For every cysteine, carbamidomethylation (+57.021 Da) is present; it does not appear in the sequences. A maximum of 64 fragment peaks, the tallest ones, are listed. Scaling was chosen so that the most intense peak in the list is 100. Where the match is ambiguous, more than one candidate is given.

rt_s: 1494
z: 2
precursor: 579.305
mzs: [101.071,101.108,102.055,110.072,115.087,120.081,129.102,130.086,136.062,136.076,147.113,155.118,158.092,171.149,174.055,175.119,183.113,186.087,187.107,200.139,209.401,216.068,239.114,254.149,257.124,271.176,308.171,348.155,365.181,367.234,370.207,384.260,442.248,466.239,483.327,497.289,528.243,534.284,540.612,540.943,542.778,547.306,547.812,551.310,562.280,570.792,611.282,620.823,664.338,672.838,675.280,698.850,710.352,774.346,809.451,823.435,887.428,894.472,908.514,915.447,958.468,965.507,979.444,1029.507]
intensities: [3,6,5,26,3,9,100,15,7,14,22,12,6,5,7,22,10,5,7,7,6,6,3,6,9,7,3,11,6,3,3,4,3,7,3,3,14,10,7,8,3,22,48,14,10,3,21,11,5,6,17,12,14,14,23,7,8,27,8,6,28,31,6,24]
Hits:
1. KAALVM[+15.9949]YW[+31.9898]K (prob. 90%)
Mods: oxidation on M6 and dioxidation on W8
Molecular formula: C54H84N12O14S
Intensity explained: 57%
Bonds covered: 8 of 8
From protein: Wolframin (WFS1, O76024)
Protein positions: 178-186
Measured neutral mass: 1156.595 Da
Peak labels: 147.11 y1, 365.18 y2, 528.24 y3, 675.28 y4, 774.35 y5, 887.43 y6, 958.47 y7, 1029.51 y8, 200.14 b2, 271.18 b3, 384.26 b4, 483.33 b5, 129.10 y1-H2O, 130.09 y1-NH3, 348.16 y2-NH3, 611.28 y4-CH4SO, 710.35 y5-CH4SO, 823.44 y6-CH4SO, 894.47 y7-CH4SO, 965.51 y8-CH4SO, 183.11 b2-NH3, 254.15 b3-NH3, 367.23 b4-NH3, 101.11 a1, 547.31 parent-CH4SO++, 570.79 parent-NH3++, 136.08 imm(Y)

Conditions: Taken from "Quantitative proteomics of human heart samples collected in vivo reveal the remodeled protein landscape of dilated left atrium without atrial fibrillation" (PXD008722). Sample species: Homo sapiens. Conditions of this sample: material: right atrium biopsy; clinical group: mitral valve regurgitation; fraction: 6. Proteins were subjected to digestion with trypsin. How were the spectra acquired? On Q Exactive, using HCD.